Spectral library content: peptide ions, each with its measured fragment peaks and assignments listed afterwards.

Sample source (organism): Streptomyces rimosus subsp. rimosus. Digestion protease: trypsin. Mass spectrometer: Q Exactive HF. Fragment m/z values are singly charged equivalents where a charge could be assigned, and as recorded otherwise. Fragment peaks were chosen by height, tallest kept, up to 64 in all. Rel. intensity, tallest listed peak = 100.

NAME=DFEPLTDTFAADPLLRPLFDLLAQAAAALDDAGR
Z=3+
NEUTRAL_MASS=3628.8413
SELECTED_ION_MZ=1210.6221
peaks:
[2307.287,100] "y22"
[3238.713,30] "y31"
[2710.459,26]
[3028.574,22] "y29"
[2812.502,20] "y27"
[2927.532,18] "y28"
[2564.404,16] "y25"
[2613.328,15]
[2419.245,15]
[1129.565,11] "y12"
[859.427,10] "y9"
[1247.681,9]
[263.103,9] "b2"
[930.464,9] "y10"
[427.220,9] "int PLTD"
[788.389,8] "y8"
[303.178,8] "y3"
[418.206,7] "y4"
[1058.524,7] "y11"
[1514.806,6] "y29^2+"
[717.356,6] "y7"
[932.445,6]
[1283.696,6]
[3141.653,6] "y30"
[2769.426,6]
[1984.064,5] "y19"
[2290.260,4] "y22-NH3"
[312.192,4] "int PLT"
[1247.191,4] "y24^2+"
[3220.716,3] "y31-H2O"
[528.269,3] "int PLTDT"
[1827.962,3] "y18"
[657.323,3]
[1357.720,3]
[646.312,3] "y6"
[533.234,3] "y5"
[703.334,3] "b6"
[1242.653,2] "y13"
[294.181,2] "int PLT-H2O"
[392.145,2] "b3"
[510.258,2]
[1597.812,2] "b30-H2O^2+"
[639.304,2]
[1243.626,2]
[952.577,2]
[409.209,2]
[2005.095,2]
[1041.500,2] "y11-NH3"
[1074.234,2]
[942.499,2]
[746.375,2]
[1572.810,2]
[675.339,1] "a6"
[602.289,1] "b5"
[1201.604,1]
[999.049,1]
[1455.752,1] "y28-NH3^2+"
[1471.757,1] "y15 M+1"
[1470.743,1] "y15"
[326.172,1] "int DPL"
[1506.284,1] "y29-NH3^2+"
[811.404,1]
[1411.749,1]
[489.200,1] "b4"
//
How sure: 99%

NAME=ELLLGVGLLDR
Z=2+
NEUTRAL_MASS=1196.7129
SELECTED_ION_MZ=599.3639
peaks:
[86.097,100] "imm L/I"
[729.427,46] "y7"
[120.081,36]
[243.134,29] "b2"
[215.139,25] "a2"
[175.119,25] "y1"
[842.511,24] "y8"
[110.072,16]
[573.337,16] "y5"
[136.076,14]
[211.144,11]
[129.103,11]
[955.591,11] "y9"
[199.181,9] "int LL-CO"
[102.056,9] "a1"
[197.129,8]
[356.219,8] "b3"
[169.134,8]
[183.150,8]
[227.176,8] "int LL"
[155.082,7]
[84.045,7] "imm E-H2O"
[244.165,7]
[672.403,6] "y6"
[229.118,6] "int LD"
[300.156,6]
[201.124,6] "int LD-CO"
[338.206,6] "b3-H2O"
[84.082,6]
[185.165,6]
[191.083,6]
[159.092,6]
[171.113,6] "int LG"
[185.129,6]
[169.097,5]
[101.072,5]
[143.118,5] "int LG-CO"
[272.174,5]
[147.113,5]
[173.129,4]
[453.270,4]
[157.134,4]
[324.228,4]
[373.147,4]
[213.160,4]
[938.424,4]
[389.240,3]
[183.113,3]
[225.124,3] "b2-H2O"
[173.092,3]
[159.076,3]
[268.165,3]
[254.150,3]
[286.142,3]
[415.185,3]
[431.194,3]
[240.134,3]
[201.087,3]
[141.102,3]
[212.103,3]
[187.072,3]
[227.103,2]
[242.151,2]
[127.087,2]
//
How sure: 99%

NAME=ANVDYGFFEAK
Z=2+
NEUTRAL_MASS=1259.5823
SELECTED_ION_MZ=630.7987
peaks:
[186.088,100] "b2"
[976.444,40] "y8"
[861.417,39] "y7"
[893.451,37]
[698.353,30] "y6"
[964.487,29]
[169.061,28] "b2-NH3"
[185.129,25]
[240.135,21]
[218.151,20] "y2"
[494.263,19] "y4"
[141.066,18]
[765.392,16]
[157.134,16]
[1075.512,16] "y9"
[120.081,16] "imm F"
[136.076,14] "imm Y"
[329.184,12] "y3-H2O"
[186.123,11] "int NV-CO"
[298.214,10]
[158.093,10] "a2"
[147.113,10] "y1"
[347.194,10] "y3"
[129.103,9] "y1-H2O"
[579.327,8]
[277.119,8] "int FE"
[1077.570,8]
[641.331,8] "y5"
[336.120,8] "int DYG"
[268.131,7] "b3-NH3"
[285.157,7] "b3"
[836.427,6]
[383.157,6] "b4-NH3"
[483.188,6] "int DYGF"
[169.098,6]
[368.162,6] "int YGF"
[348.156,5] "int FEA"
[311.173,5]
[266.149,5]
[214.119,5] "int NV"
[352.167,4] "int GFF"
[130.087,4] "y1-NH3"
[853.528,4]
[215.103,4] "int VD"
[300.193,4]
[175.119,4]
[481.209,4] "int GFFE"
[279.097,3] "int DY"
[191.088,3]
[201.124,3] "y2-NH3"
[295.145,3] "int FF"
[200.140,3] "y2-H2O"
[455.194,3]
[187.108,3] "int VD-CO"
[759.302,3]
[205.098,2] "int GF"
[416.264,2]
[155.082,2]
[110.072,2]
[242.151,2]
[171.113,2]
[400.184,2] "b4"
[88.040,2] "imm D"
[350.135,2]
//
How sure: 99%

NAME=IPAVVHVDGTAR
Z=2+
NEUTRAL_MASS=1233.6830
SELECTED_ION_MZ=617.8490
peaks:
[1121.610,100] "y11"
[755.382,91] "y7"
[86.097,78] "imm L/I"
[854.450,60] "y8"
[268.167,39] "int PAV"
[1024.557,34] "y10"
[404.227,34] "y4"
[169.098,28] "int PA"
[953.518,25] "y9"
[344.146,22]
[1343.541,20]
[231.062,19]
[519.255,17] "y5"
[282.182,17] "b3"
[1407.539,17]
[175.120,16] "y1"
[367.235,13] "int PAVV"
[211.145,13] "b2"
[381.251,12] "b4"
[896.397,12]
[110.072,11] "imm H"
[183.150,10] "a2"
[402.210,10]
[353.255,9] "a4"
[588.275,8]
[725.334,8]
[105.067,7]
[339.239,7]
[203.067,7]
[228.098,7]
[466.209,7]
[504.294,7] "int PAVVH"
[141.103,7] "int PA-CO"
[248.071,7]
[652.270,7]
[1025.580,7]
[316.151,6]
[129.103,6]
[1161.470,6]
[789.332,6]
[1096.476,6]
[1326.517,6]
[1256.509,5]
[237.136,5] "int VH"
[185.165,5]
[143.118,5] "int AV-CO"
[517.239,5]
[185.056,5]
[319.108,5]
[960.395,4]
[452.325,4]
[1390.515,4]
[131.082,4]
[1320.504,4]
[147.113,4]
[243.134,4]
[1442.608,3]
[1096.484,3]
[603.361,3] "int PAVVHV"
[264.171,3] "b3-H2O"
[133.044,3]
[298.142,3]
[171.113,3] "int AV"
[158.093,3] "y1-NH3"
//
How sure: 99%

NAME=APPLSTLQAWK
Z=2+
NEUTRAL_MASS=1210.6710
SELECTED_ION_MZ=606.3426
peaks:
[141.103,100] "a2"
[1043.592,95] "y9"
[169.098,58] "b2"
[86.097,51] "imm L/I"
[1140.645,44] "y10"
[833.454,27] "y7"
[183.150,19] "int PL-CO"
[110.072,17]
[159.092,17] "imm W"
[147.113,15] "y1"
[129.103,14] "y1-H2O"
[242.151,14] "int LQ"
[175.120,13]
[490.279,12]
[711.405,11]
[946.538,10] "y8"
[928.533,10] "y8-H2O"
[690.382,10]
[266.150,9] "b3"
[588.328,9]
[729.426,9]
[333.195,9] "y2"
[971.556,9]
[211.144,9] "int PL"
[381.214,9]
[246.157,8]
[84.082,8] "imm K-NH3"
[532.293,7] "y4"
[803.465,7]
[640.372,7] "int PLSTLQ"
[120.082,7]
[130.087,6] "y1-NH3"
[404.232,6] "y3"
[136.076,6]
[501.272,6]
[746.425,6] "y6"
[874.500,5]
[645.376,5] "y5"
[173.129,5] "int LS-CO"
[486.281,5]
[201.124,5] "int LS"
[808.459,5] "b8"
[101.072,5] "imm Q"
[84.045,4] "imm Q-NH3"
[578.316,4]
[857.487,4]
[1025.574,4] "y9-H2O"
[126.056,4]
[130.066,4]
[155.082,4]
[201.088,4]
[742.387,4]
[343.199,4] "int TLQ"
[197.129,4]
[343.141,4]
[143.118,3]
[274.189,3]
[298.178,3] "int PLS"
[227.103,3]
[115.087,3]
[170.061,3]
[195.113,3] "int PP"
[314.136,3]
[817.380,3]
//
How sure: 99%